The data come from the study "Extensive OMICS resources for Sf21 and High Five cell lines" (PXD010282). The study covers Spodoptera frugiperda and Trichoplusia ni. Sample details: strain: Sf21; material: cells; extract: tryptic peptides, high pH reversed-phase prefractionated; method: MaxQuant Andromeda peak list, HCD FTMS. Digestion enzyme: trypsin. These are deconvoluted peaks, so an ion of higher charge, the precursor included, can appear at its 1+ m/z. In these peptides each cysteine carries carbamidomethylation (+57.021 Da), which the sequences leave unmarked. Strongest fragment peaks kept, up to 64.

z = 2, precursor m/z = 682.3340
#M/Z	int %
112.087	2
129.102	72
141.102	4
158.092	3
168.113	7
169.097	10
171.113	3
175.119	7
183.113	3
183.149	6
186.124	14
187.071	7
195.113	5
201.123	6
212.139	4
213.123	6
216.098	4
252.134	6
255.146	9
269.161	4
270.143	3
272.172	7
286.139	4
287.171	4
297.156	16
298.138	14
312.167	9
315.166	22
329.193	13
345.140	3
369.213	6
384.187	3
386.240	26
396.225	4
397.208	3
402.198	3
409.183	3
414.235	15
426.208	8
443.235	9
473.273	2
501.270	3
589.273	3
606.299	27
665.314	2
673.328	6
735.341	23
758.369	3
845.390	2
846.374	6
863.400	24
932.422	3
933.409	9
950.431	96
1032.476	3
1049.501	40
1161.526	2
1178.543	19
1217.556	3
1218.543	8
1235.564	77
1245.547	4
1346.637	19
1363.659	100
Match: KGEVSQEYNGPR (firm)
Calculated mass: 1362.6528 Da
Precursor error: +0.5 ppm
Intensity explained: 81%
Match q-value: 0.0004
Neutral mass: 1362.653 Da
Order not shown by the fragments: none
Fragment assignments:
parent+: 1363.659
y8+: 950.431
y11+: 1235.564
y9+: 1049.501
y5+: 606.299
a4+: 386.240
y7+: 863.400
y6+: 735.341
b3+: 315.166
y10+: 1178.543
b3-H2O+: 297.156
b4+: 414.235
b2+: 186.124
b3-NH3+: 298.138
y3+: 329.193
b2-NH3+: 169.097
y4+: 443.235
y2-NH3+: 255.146
y8-NH3+: 933.409
y3-NH3+: 312.167
y4-NH3+: 426.208
y11-NH3+: 1218.543
y1+: 175.119
y2+: 272.172
b2-H2O+: 168.113
internal-GE: 187.071
y7-NH3+: 846.374
parent-H2O++: 673.328
internal-GEV: 286.139
a3+: 287.171
b4-H2O+: 396.225
internal-SQ: 216.098
b7+: 758.369
y5-NH3+: 589.273
b5+: 501.270
b4-NH3+: 397.208
y8-H2O+: 932.422
internal-SQE: 345.140
y1-NH3+: 158.092
y9-NH3+: 1032.476
y11-H2O+: 1217.556
y7-H2O+: 845.390
y10-NH3+: 1161.526
a5+: 473.273
imm. R-NH3: 112.087